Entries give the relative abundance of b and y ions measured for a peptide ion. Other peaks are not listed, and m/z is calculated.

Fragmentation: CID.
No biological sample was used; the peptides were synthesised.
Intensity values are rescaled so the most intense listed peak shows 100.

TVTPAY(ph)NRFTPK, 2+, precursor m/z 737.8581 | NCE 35
1. 244.166; 5 "y2"
2. 302.171; 3 "b3"
3. 345.213; 2 "y3"
4. 492.282; 2 "y4"
5. 503.231; 1 "y7++"
6. 538.750; 3 "y8++"
7. 587.276; 100 "y9++"
8. 616.279; 6 "b10++"
9. 637.800; 86 "y10++"
10. 648.383; 2 "y5"
11. 687.334; 1 "y11++"
12. 713.291; 2 "b6"
13. 762.426; 3 "y6"
14. 827.333; 2 "b7"
15. 1005.455; 2 "y7"
16. 1076.492; 3 "y8"
17. 1130.503; 4 "b9"
18. 1173.545; 23 "y9"
19. 1231.551; 7 "b10"
20. 1274.593; 6 "y10"

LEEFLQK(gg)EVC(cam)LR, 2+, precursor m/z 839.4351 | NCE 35
1. 243.134; 4 "b2"
2. 288.203; 9 "y2"
3. 372.177; 21 "b3"
4. 448.234; 86 "y3"
5. 459.745; 1 "y6++"
6. 519.245; 16 "b4"
7. 523.774; 6 "y7++"
8. 547.302; 55 "y4"
9. 580.316; 11 "y8++"
10. 615.822; 1 "b9++"
11. 632.329; 14 "b5"
12. 653.850; 29 "y9++"
13. 676.345; 89 "y5"
14. 718.372; 41 "y10++"
15. 760.388; 24 "b6"
16. 782.893; 99 "y11++"
17. 918.483; 100 "y6"
18. 1002.525; 27 "b7"
19. 1046.541; 88 "y7"
20. 1131.568; 18 "b8"
21. 1159.625; 48 "y8"
22. 1230.636; 45 "b9"
23. 1306.694; 17 "y9"
24. 1390.667; 10 "b10"
25. 1435.736; 6 "y10"
26. 1503.751; 18 "b11"

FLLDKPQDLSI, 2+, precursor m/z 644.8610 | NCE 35
1. 219.134; 32 "y2"
2. 261.160; 39 "b2"
3. 332.218; 3 "y3"
4. 357.713; 2 "b6++"
5. 374.244; 14 "b3"
6. 400.729; 2 "y7++"
7. 447.245; 4 "y4"
8. 458.243; 2 "y8++"
9. 479.256; 15 "b8++"
10. 489.271; 46 "b4"
11. 514.785; 18 "y9++"
12. 535.798; 37 "b9++"
13. 571.327; 7 "y10++"
14. 575.304; 2 "y5"
15. 579.314; 100 "b10++"
16. 617.366; 30 "b5"
17. 672.356; 27 "y6"
18. 714.419; 12 "b6"
19. 800.451; 19 "y7"
20. 842.477; 14 "b7"
21. 915.478; 39 "y8"
22. 957.504; 20 "b8"
23. 1028.562; 83 "y9"
24. 1070.588; 95 "b9"
25. 1141.646; 2 "y10"
26. 1157.620; 7 "b10"

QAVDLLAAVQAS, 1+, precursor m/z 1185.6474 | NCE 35
1. 414.198; 2 "b4"
2. 640.366; 5 "b6"
3. 659.372; 6 "y7"
4. 711.404; 9 "b7"
5. 772.456; 4 "y8"
6. 782.441; 33 "b8"
7. 881.509; 88 "b9"
8. 887.483; 4 "y9"
9. 1009.568; 39 "b10"
10. 1080.605; 100 "b11"

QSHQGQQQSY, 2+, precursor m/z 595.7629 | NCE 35
1. 182.081; 20 "y1"
2. 216.098; 4 "b2"
3. 269.113; 48 "y2"
4. 353.157; 13 "b3"
5. 397.172; 35 "y3"
6. 397.681; 11 "b7++"
7. 461.710; 54 "b8++"
8. 481.215; 13 "b4"
9. 488.218; 37 "y8++"
10. 505.226; 100 "b9++"
11. 525.230; 22 "y4"
12. 531.734; 7 "y9++"
13. 538.237; 11 "b5"
14. 666.295; 37 "b6"
15. 710.310; 9 "y6"
16. 794.354; 33 "b7"
17. 838.369; 13 "y7"
18. 922.413; 30 "b8"
19. 975.428; 4 "y8"

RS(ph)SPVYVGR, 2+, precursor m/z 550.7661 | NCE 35
1. 175.119; 12 "y1"
2. 232.140; 29 "y2"
3. 324.107; 60 "b2"
4. 331.209; 30 "y3"
5. 345.700; 2 "y6++"
6. 385.665; 1 "b6++"
7. 411.139; 3 "b3"
8. 472.716; 3 "y8++"
9. 494.272; 33 "y4"
10. 508.192; 6 "b4"
11. 593.341; 7 "y5"
12. 607.260; 21 "b5"
13. 690.393; 88 "y6"
14. 770.323; 22 "b6"
15. 777.425; 100 "y7"
16. 869.392; 44 "b7"
17. 926.413; 21 "b8"
18. 944.424; 13 "y8"

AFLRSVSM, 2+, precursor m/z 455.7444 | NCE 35
1. 150.058; 25 "y1"
2. 219.113; 35 "b2"
3. 237.090; 95 "y2"
4. 332.197; 10 "b3"
5. 381.219; 30 "b7++"
6. 420.226; 15 "y7++"
7. 423.191; 55 "y4"
8. 488.298; 10 "b4"
9. 575.330; 5 "b5"
10. 579.292; 25 "y5"
11. 674.398; 100 "b6"
12. 692.376; 75 "y6"
13. 761.430; 60 "b7"

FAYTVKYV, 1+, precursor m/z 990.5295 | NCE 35
1. 382.176; 2 "b3"
2. 409.245; 12 "y3"
3. 483.224; 5 "b4"
4. 508.313; 2 "y4"
5. 582.292; 15 "b5"
6. 609.361; 4 "y5"
7. 710.387; 6 "b6"
8. 772.424; 5 "y6"
9. 873.451; 100 "b7"

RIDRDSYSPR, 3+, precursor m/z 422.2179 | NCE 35
1. 136.589; 9 "y2++"
2. 175.119; 32 "y1"
3. 180.106; 1 "y3++"
4. 193.113; 1 "b3++"
5. 261.637; 2 "y4++"
6. 270.192; 7 "b2"
7. 271.164; 30 "b4++"
8. 272.172; 23 "y2"
9. 305.153; 2 "y5++"
10. 328.677; 100 "b5++"
11. 359.204; 47 "y3"
12. 362.667; 4 "y6++"
13. 372.193; 16 "b6++"
14. 385.219; 59 "b3"
15. 440.717; 59 "y7++"
16. 453.725; 11 "b7++"
17. 497.241; 60 "b8++"
18. 498.231; 32 "y8++"
19. 522.267; 31 "y4"
20. 541.320; 6 "b4"
21. 545.767; 15 "b9++"
22. 554.773; 38 "y9++"
23. 609.299; 50 "y5"
24. 656.347; 1 "b5"
25. 724.326; 10 "y6"

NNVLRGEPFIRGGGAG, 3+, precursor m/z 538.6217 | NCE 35
1. 229.093; 12 "b2"
2. 261.119; 1 "y4"
3. 294.167; 3 "y7++"
4. 299.177; 2 "b5++"
5. 318.141; 3 "y5"
6. 328.162; 21 "b3"
7. 367.701; 4 "y8++"
8. 392.209; 24 "b7++"
9. 416.227; 67 "y9++"
10. 440.735; 10 "b8++"
11. 441.246; 6 "b4"
12. 474.242; 10 "y6"
13. 480.749; 6 "y10++"
14. 509.259; 8 "y11++"
15. 514.270; 28 "b9++"
16. 570.812; 7 "b10++"
17. 587.326; 23 "y7"
18. 597.347; 2 "b5"
19. 643.852; 100 "y13++"
20. 648.862; 14 "b11++"
21. 654.368; 4 "b6"
22. 677.373; 3 "b12++"
23. 693.386; 77 "y14++"
24. 705.884; 4 "b13++"
25. 734.394; 19 "y8"
26. 750.408; 11 "y15++"
27. 769.913; 13 "b15++"
28. 783.411; 27 "b7"
29. 831.447; 25 "y9"

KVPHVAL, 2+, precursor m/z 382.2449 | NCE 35
1. 132.102; 8 "y1"
2. 203.139; 25 "y2"
3. 228.171; 16 "b2"
4. 231.645; 2 "b4++"
5. 281.179; 26 "b5++"
6. 302.207; 30 "y3"
7. 316.698; 100 "b6++"
8. 325.223; 6 "b3"
9. 439.266; 7 "y4"
10. 462.282; 20 "b4"
11. 536.319; 76 "y5"
12. 561.351; 28 "b5"
13. 632.388; 9 "b6"
14. 635.388; 14 "y6"

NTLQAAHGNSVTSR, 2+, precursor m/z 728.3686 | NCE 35
1. 216.098; 3 "b2"
2. 262.151; 3 "y2"
3. 329.182; 6 "b3"
4. 363.199; 8 "y3"
5. 429.215; 4 "y8++"
6. 454.223; 2 "b9++"
7. 457.241; 3 "b4"
8. 462.267; 3 "y4"
9. 500.252; 5 "y10++"
10. 528.278; 8 "b5"
11. 547.273; 3 "b11++"
12. 549.299; 9 "y5"
13. 564.281; 13 "y11++"
14. 599.315; 8 "b6"
15. 620.823; 38 "y12++"
16. 663.342; 13 "y6"
17. 671.347; 12 "y13++"
18. 720.363; 100 "y7"
19. 736.374; 8 "b7"
20. 793.395; 6 "b8"
21. 857.422; 99 "y8"
22. 907.438; 6 "b9"
23. 928.460; 62 "y9"
24. 994.470; 3 "b10"
25. 999.497; 63 "y10"
26. 1093.538; 5 "b11"
27. 1127.555; 30 "y11"
28. 1194.586; 4 "b12"
29. 1240.639; 5 "y12"
30. 1281.618; 3 "b13"